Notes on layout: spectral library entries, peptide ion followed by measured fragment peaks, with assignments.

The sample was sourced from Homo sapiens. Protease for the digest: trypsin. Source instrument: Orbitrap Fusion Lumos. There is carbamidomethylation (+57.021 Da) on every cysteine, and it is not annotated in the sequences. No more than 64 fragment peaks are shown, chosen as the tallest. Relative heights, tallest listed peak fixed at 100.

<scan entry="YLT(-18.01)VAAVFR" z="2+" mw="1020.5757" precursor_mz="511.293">
<peak_mz>104.052 110.070 120.080 127.122 129.101 130.086 136.075 147.043 147.112 155.117 158.091 159.091 167.080 169.132 171.112 173.128 175.118 183.112 197.127 199.106 203.102 211.107 215.137 227.102 233.162 242.149 249.159 254.148 262.117 268.201 275.101 277.153 283.143 305.160 322.188 344.708 346.174 365.205 373.219 380.159 387.216 404.223 421.197 421.254 429.762 431.264 432.262 438.282 459.259 468.749 492.292 502.782 530.291 563.328 573.321 662.395 672.382 688.390 729.394 745.433 773.428 790.478 858.516 936.491</peak_mz>
<relInt>1.3 4.0 13.0 1.3 4.1 1.5 49.7 1.8 2.3 16.7 2.3 1.4 1.9 3.6 2.8 1.9 12.6 18.4 4.8 1.7 2.7 3.9 3.1 1.4 2.2 2.2 6.6 4.6 1.8 10.4 2.3 3.5 2.4 8.3 4.9 1.7 5.8 5.0 5.1 4.3 3.1 1.7 2.1 8.5 26.1 26.4 4.7 1.5 2.3 12.0 26.0 8.3 2.1 100.0 1.8 16.8 2.3 5.0 3.2 7.2 61.7 4.5 24.9 2.0</relInt>
<ion>"" "" "immonium F" "" "" "" "immonium Y" "" "" "int(T(-18.01)V-CO)" "y1-NH3" "" "" "int(LT(-18.01)-CO)" "int(VA)" "" "y1" "int(T(-18.01)V)" "int(LT(-18.01))" "" "" "" "" "" "" "int(VAA)" "a2" "int(T(-18.01)VA)" "" "" "" "b2" "" "y2-NH3" "y2" "" "" "" "y7²⁺" "" "" "y3-NH3" "" "y3" "y8²⁺" "a4" "" "" "b4" "" "y4" "prec-NH3²⁺" "b5" "y5" "" "y6" "" "" "" "y7" "" "" "y8" ""</ion>
</scan>
Chance of being right: 90%